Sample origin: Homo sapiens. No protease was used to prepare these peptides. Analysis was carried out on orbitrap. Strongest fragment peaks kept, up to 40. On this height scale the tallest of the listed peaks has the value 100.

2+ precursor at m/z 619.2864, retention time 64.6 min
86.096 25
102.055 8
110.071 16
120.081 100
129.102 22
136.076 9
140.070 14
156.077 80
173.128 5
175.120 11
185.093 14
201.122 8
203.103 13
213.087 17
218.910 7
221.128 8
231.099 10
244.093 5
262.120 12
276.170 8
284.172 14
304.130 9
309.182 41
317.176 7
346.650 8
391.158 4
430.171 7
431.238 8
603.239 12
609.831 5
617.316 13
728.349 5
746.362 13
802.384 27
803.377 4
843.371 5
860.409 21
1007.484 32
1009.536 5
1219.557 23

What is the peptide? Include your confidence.
ETFNEWFKH
Certainty: high
Competing matches: none

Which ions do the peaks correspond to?
120.081 -> imm(F) | 156.077 -> y1 | 1007.484 -> y7 | 860.409 -> y6 | 213.087 -> b2-18 | 110.071 -> imm(H) | 284.172 -> y2 | 203.103 -> a2 | 746.362 -> y5 | 617.316 -> y4 | 262.120 -> int(FN) | 603.239 -> b5-18 | 231.099 -> b2 | 431.238 -> y3 | 276.170 -> int(FK) | 102.055 -> a1 | 430.171 -> int(NEW) | 728.349 -> y5-18 | 843.371 -> y6-17 | 244.093 -> int(NE)

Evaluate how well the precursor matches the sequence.
theoretical_mz=619.2855; error=+1.5 ppm.

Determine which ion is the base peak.
Ion: imm(F). m/z: 120.081. Corresponds to the immonium ion of phenylalanine.

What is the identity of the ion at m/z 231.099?
The peak at m/z 231.099 is assigned to b2, which represents the first 2 residues (ET), charge 1+.